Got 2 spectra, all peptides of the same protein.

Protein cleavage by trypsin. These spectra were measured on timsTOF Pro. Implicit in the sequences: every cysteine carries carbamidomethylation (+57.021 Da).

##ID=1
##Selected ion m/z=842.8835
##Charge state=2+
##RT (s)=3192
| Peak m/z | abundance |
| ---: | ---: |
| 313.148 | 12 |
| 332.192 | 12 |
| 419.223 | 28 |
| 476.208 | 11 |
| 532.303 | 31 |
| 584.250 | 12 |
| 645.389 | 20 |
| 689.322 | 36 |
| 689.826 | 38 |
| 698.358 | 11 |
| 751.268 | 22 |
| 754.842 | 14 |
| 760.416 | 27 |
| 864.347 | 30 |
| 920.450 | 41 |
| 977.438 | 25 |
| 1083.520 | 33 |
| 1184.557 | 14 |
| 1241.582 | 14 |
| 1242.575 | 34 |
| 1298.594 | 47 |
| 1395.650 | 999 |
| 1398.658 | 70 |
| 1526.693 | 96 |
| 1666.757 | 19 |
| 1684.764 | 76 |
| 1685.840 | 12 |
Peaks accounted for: 332.192: y3; 419.223: y4; 532.303: y5; 645.389: y6; 760.416: y7; 920.450: y8; 1184.557: y10; 1241.582: y11; 1298.594: y12; 1395.650: y13; 1526.693: y14; 689.322: y13-H2O++; 754.842: y14-H2O++; 584.250: b7-H2O; 1684.764: prec; 313.148: int(PGGT); 689.826: y13-H2O++ isotope
Hits:
- TGMPGGTYCDIISGQK: 0.99

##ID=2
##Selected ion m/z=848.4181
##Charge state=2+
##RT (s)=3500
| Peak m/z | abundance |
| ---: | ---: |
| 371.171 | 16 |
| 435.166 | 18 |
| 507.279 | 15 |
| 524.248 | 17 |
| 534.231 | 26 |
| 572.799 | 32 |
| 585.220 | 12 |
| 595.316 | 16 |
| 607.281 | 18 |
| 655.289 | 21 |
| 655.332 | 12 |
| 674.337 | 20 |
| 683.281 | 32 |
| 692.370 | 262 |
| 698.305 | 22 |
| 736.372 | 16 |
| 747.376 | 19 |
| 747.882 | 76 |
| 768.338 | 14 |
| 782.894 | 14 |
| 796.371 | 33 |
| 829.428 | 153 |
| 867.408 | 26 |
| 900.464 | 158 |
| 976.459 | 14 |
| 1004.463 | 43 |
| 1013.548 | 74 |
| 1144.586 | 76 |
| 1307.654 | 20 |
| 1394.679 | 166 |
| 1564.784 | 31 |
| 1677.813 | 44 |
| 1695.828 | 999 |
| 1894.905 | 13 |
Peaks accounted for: 595.316: y5; 692.370: y6; 829.428: y7; 900.464: y8; 1013.548: y9; 507.279: y9++; 1144.586: y10; 572.799: y10++; 1307.654: y11; 1394.679: y12; 747.376: y13++; 1564.784: y14; 782.894: y14++; 683.281: b6; 796.371: b7; 867.408: b8; 1004.463: b9; 371.171: b4-H2O; 534.231: b5-H2O; 655.289: a6; 1695.828: prec
Hits:
- MAVSYMLAHPYGVTR: 0.99

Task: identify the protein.
Alpha-amylase (amy2a, A0A8C9YQW6, Sander lucioperca).

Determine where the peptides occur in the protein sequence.
MAVSYMLAHPYGVTR (355-369), TGMPGGTYCDIISGQK (475-490).

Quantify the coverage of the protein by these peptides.
Out of 529 residues, 31; that is 6%.